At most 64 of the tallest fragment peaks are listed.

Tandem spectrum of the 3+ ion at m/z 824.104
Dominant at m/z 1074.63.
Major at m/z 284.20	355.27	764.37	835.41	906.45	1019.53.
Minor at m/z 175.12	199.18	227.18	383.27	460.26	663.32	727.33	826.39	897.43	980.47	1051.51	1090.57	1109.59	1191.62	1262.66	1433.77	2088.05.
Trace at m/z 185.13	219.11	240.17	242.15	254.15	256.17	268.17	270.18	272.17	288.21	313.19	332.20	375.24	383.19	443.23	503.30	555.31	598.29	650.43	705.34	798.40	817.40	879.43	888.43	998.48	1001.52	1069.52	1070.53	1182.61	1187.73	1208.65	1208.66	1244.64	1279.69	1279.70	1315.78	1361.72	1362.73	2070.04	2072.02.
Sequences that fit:
- ILGVPGLDSQEVATALAATC[Carbamidomethyl]QSLR [almost certain, 99%]
Modified residues: carbamidomethylation on C20
Elemental formula: C105H180N30O36S
Calculated mass: 2469.2897 Da
Share of listed intensity explained: 64%
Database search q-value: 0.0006
Measured neutral mass: 2469.290 Da
Residues whose order the peaks leave open: P5-L7, D8-E11
Peaks accounted for: 906.45 (y8), 835.41 (y7), 355.27 (a4), 1019.53 (y9), 764.37 (y6), 284.20 (b3), 383.27 (b4), 2088.05 (y20), 1109.59 (b11), 663.32 (y5), 227.18 (b2), 1191.62 (y11), 1433.77 (b15-18), 1262.66 (y12), 1090.57 (y10), 175.12 (y1), 199.18 (a2), 2070.04 (y20-18), 1362.73 (b14-18), 383.19 (PGLD internal), 888.43 (y8-18), 270.18 (LGV internal), 503.30 (y4), 375.24 (y3), 185.13 (AL internal), 817.40 (y7-18), 1208.65 (b12), 1361.72 (y13), 1001.52 (y9-18), 650.43 (b7), 1244.64 (y12-18), 256.17 (ALA internal), 288.21 (y2), 254.15 (GVP internal), 598.29 (PGLDSQ internal), 1279.69 (b13), 268.17 (PGL internal)

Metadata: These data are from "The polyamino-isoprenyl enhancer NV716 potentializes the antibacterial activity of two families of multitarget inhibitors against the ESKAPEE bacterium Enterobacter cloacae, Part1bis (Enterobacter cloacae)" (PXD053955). Taxonomy: Enterobacter cloacae. The sample: strain: ATCC 23355; material: cell lysate; extract: streptavidin enrichment of click-labelled proteins. Protease used: trypsin. Spectra from Q Exactive Plus. Fragments with a clear isotope pattern were recalculated as singly charged ions.